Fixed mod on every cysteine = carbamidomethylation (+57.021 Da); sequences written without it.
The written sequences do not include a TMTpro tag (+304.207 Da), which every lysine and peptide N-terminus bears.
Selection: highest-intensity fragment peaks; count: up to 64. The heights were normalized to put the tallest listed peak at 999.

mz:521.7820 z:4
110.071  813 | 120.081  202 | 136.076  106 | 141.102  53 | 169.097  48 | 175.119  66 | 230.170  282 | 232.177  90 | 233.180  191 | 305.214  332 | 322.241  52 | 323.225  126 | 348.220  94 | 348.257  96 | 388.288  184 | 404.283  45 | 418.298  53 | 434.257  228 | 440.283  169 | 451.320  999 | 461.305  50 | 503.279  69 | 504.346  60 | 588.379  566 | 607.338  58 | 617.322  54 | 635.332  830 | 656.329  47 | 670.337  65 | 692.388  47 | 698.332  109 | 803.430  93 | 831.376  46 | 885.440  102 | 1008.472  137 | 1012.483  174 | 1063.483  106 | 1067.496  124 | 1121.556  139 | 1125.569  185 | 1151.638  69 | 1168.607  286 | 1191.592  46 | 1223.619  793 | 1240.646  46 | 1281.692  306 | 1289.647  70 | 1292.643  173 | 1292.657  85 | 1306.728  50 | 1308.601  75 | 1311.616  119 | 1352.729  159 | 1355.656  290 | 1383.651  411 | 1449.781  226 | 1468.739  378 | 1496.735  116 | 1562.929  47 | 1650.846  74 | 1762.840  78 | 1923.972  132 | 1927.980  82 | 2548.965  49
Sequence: ESNPALGIDCLHK, carrying a sodium ion in place of a proton (+21.982 Da) at an undetermined site (confidence 90%)
Protein match: T-complex protein 1 subunit epsilon (Cct5, Q68FQ0)
Measured neutral mass: 2083.099 Da
Labelled peaks: H immonium = 110.071; PA-CO internal = 141.102; PA internal = 169.097; whole tag = 305.214; b1 = 434.257; y1 = 451.320; b2-H2O = 503.279; y2 = 588.379; a3 = 607.338; b3-H2O = 617.322; b3 = 635.332; y7 = 1168.607; b9 = 1223.619; y8 = 1281.692; y9 = 1352.729; a10 = 1355.656; b10 = 1383.651; y10 = 1449.781; a11 = 1468.739; b11 = 1496.735; y12 = 1650.846

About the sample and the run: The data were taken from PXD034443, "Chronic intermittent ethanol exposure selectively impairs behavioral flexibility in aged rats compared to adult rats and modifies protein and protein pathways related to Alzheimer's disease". Organism(s): Rattus norvegicus. enzyme=trypsin. The instrument used was Q Exactive HF.